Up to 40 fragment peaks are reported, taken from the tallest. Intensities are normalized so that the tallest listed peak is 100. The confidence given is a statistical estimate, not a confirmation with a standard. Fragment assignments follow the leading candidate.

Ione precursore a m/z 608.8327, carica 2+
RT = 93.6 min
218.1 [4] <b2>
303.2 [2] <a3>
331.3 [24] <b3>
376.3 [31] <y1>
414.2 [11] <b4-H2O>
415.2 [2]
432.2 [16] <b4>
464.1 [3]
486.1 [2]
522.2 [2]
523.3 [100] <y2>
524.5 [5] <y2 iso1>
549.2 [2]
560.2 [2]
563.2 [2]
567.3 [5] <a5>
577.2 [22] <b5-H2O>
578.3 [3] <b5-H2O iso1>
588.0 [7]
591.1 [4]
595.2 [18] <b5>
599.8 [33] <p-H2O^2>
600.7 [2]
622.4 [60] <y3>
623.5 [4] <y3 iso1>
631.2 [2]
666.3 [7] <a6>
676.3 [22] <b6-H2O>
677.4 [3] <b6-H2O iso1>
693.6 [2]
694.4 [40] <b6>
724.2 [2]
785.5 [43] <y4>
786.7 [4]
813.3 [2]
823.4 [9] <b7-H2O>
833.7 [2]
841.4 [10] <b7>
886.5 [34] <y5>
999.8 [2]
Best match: C[Carbamidomethyl]GLTYVFK[TMT6plex] - secure, 99%
Modifications: carbamidomethylation on C1 and a TMT 6/10/11-plex tag on K8
Error: -1.3 ppm
Explained intensity: 92%
Backbone bonds with an ion: 6 of 7
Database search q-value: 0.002
Taxon: Paratrimastix pyriformis
Neutral mass: 1215.651 Da

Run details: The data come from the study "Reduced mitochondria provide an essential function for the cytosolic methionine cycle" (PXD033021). Sampled organism(s): Paratrimastix pyriformis. The sample: material: cells; tmt channels: differential centrifugation subcellular fractions (LOPIT). Proteins were digested with trypsin. Fragmentation: CID; instrument: Orbitrap Fusion. Fragment masses are of low resolution, good to about 0.5 m/z.